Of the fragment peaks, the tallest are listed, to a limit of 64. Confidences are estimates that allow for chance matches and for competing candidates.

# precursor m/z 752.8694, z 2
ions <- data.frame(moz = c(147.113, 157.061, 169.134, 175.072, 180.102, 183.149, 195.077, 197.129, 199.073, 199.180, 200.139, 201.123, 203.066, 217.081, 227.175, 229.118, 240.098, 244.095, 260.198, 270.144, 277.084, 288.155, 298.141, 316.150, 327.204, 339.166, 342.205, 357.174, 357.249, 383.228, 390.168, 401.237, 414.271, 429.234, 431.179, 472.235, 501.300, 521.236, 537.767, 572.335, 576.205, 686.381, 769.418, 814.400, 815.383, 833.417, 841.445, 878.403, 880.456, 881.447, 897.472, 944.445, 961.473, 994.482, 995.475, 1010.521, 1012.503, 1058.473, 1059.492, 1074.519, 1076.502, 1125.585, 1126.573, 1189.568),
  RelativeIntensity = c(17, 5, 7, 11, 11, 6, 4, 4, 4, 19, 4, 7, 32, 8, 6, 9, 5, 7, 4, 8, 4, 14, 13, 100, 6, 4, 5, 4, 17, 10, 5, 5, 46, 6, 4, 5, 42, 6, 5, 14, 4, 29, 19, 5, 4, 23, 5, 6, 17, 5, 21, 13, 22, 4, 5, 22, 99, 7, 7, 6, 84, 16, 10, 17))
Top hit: SDLIDQM(+15.99)NASGPIK (99%)
Mods: oxidation on M7; Elemental formula: C62H105N17O24S; Monoisotopic mass: 1503.7239 Da; Mass error: +0.2 ppm; Share of listed intensity explained: 75%; Cleavages seen: 12 of 13; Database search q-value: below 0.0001; Protein: Lymphoid-specific helicase (HELLS, Q9NRZ9); Species: Homo sapiens; Residues whose order the peaks leave open: S1-D2
Annotation: 147.113 -> y1, 175.072 -> a2, 199.180 -> internal LI-CO, 201.123 -> internal DL-CO, 203.066 -> b2, 227.175 -> internal LI, 229.118 -> internal DL, 244.095 -> internal DQ, 260.198 -> y2, 288.155 -> a3, 298.141 -> b3-H2O, 316.150 -> b3, 357.174 -> internal IDQ, 357.249 -> y3, 401.237 -> a4, 414.271 -> y4, 429.234 -> b4, 472.235 -> y9-H2O(2+), 501.300 -> y5, 572.335 -> y6, 686.381 -> y7, 769.418 -> y8-CH4SO, 833.417 -> y8, 897.472 -> y9-CH4SO, 944.445 -> y9-NH3, 961.473 -> y9, 1012.503 -> y10-CH4SO, 1076.502 -> y10, 1125.585 -> y11-CH4SO

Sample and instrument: The origin of the sample is Homo sapiens. Conditions of this sample: material: cells; extract: streptavidin pull-down of biotinylated proteins. Digestion of the proteins employed trypsin. Mass spectrometer: Q Exactive HF. Fragment m/z values are singly charged equivalents where a charge could be assigned, and as recorded otherwise.